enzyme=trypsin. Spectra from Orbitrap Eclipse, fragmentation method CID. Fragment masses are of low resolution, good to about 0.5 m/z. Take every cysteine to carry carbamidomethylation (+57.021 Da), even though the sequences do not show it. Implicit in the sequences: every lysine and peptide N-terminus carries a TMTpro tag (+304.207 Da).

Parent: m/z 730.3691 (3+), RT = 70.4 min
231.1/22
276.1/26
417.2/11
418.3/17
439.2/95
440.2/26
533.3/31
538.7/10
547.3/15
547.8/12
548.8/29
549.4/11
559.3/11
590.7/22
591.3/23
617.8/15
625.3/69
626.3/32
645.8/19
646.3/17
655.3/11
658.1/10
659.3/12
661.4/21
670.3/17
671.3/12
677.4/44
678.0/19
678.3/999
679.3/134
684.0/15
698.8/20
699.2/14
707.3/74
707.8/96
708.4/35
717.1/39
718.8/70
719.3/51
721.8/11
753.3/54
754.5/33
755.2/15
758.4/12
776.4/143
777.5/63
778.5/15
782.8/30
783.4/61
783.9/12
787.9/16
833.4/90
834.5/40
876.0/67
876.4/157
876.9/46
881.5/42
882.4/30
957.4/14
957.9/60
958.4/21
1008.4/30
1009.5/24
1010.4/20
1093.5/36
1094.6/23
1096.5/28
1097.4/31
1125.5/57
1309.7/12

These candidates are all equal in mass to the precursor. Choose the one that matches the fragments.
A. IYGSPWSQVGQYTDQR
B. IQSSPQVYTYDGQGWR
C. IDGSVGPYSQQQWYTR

The answer is C.

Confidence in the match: near certain, 99%
Peak labels: 276.1 -> y_2 +TR | 439.2 -> y_3 +Y | 625.3 -> y_4 +W | 753.3 -> y_5 +Q | 881.5 -> y_6 +Q | 1096.5 -> y_8 +SQ | 548.8 -> y_8++ | 678.3 -> y_10++ +PY | 707.3 -> y_11++ +G | 533.3 -> b_2 +ID | 677.4 -> b_4 +GS | 776.4 -> b_5 +V | 833.4 -> b_6 +G | 1093.5 -> b_8 +PY | 590.7 -> b_9++ +S | 718.8 -> b_11++ +QQ | 782.8 -> b_12++ +Q | 876.0 -> b_13++ +W | 440.2 -> y_3 isotope | 626.3 -> y_4 isotope | 754.5 -> y_5 isotope | 777.5 -> b_5 isotope | 834.5 -> b_6 isotope | 882.4 -> y_6 isotope | 1094.6 -> b_8 isotope